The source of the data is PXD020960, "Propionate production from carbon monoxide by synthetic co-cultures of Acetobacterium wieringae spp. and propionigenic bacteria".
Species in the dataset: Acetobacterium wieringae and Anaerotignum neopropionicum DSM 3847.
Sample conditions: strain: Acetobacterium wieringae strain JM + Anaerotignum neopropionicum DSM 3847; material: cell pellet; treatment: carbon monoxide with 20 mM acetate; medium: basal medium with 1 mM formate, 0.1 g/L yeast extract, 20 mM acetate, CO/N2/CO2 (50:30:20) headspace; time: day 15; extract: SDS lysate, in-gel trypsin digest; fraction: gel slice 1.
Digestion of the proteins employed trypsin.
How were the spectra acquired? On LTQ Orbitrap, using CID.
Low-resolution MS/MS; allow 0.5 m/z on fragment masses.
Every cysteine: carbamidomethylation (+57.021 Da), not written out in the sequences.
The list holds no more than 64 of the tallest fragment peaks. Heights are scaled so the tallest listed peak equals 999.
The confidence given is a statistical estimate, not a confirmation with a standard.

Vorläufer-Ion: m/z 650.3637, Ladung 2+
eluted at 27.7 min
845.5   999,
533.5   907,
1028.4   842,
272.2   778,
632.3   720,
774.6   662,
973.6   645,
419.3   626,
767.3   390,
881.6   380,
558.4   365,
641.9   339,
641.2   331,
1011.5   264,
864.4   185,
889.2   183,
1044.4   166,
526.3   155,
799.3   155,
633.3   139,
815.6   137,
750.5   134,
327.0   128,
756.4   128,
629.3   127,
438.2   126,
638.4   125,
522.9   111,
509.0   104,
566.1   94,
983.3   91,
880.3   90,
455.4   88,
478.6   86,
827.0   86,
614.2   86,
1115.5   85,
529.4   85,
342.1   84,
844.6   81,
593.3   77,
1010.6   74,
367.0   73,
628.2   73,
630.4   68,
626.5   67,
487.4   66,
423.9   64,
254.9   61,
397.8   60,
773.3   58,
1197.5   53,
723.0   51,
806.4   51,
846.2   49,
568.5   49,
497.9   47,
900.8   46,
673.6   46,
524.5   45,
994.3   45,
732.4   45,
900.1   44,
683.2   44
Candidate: LAAAQAQINFPR
Posterior probability: 0.99
Other contenders: -
Modifications: none
Explained intensity: 69%
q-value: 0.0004
From protein: Pyruvate, phosphate dikinase (ppdK, A0A136WJ78)
Position in protein: 864-875
Organism: Anaerotignum neopropionicum
Precursor neutral mass: 1298.713 Da
Interpreted peaks:
845.5,y7
533.5,y4
1028.4,b10
272.2,y2
774.6,y6
973.6,y8
419.3,y3
767.3,b8
881.6,b9
558.4,y10++
641.2,parent-H2O++
1011.5,b10-NH3
864.4,b9-NH3
1044.4,y9
526.3,b6
750.5,b8-NH3
327.0,b4
629.3,y5-NH3
438.2,b5-NH3
522.9,y9++
455.4,b5
1115.5,y10
1010.6,b10-H2O
630.4,y5-NH3 13C
626.5,a7
487.4,y8++